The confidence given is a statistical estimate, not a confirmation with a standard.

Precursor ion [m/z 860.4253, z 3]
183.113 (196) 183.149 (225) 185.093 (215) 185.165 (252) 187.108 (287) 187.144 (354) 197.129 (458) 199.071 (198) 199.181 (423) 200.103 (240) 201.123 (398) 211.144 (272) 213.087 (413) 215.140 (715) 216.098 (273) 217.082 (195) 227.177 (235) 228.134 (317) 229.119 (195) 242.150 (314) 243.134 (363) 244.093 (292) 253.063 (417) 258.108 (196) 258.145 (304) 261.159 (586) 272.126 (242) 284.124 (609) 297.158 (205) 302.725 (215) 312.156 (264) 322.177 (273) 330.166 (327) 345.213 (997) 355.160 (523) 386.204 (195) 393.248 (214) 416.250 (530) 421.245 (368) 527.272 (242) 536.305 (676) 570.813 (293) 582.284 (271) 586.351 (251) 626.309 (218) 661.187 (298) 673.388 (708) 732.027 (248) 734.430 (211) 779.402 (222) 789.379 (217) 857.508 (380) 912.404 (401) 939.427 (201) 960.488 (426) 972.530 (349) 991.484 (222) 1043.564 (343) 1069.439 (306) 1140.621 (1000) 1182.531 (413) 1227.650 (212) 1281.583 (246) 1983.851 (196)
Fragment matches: y3 +PTK 345.213; y4 +A 416.250; y6 +AV 586.351; y7 +S 673.388; y9 +AI 857.508; y10 +D 972.530; y11 +A 1043.564; y12 +P 1140.621; y12++ 570.813; y13 +S 1227.650; b2 +LT 215.140; b3 +D 330.166; b2-H2O 197.129; b3-H2O 312.156; a2 187.144; AVA internal 242.150; ADA internal 258.108; SAV internal 258.145; PAD internal 284.124; PADA internal 355.160
Peptide: LTDFQTSTNSEQSPADAISAVAPTK, 90%
Chemical formula: C109H175N29O43; Precursor mass error: +5.5 ppm; Explained intensity: 42%; Observed mass: 2578.254 Da

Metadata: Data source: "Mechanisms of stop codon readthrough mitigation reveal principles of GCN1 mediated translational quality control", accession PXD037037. Species in the dataset: Caenorhabditis elegans and Homo sapiens. Enzyme used for proteolysis: trypsin. The mass spectrometer used was Q Exactive HF, with HCD as the fragmentation method.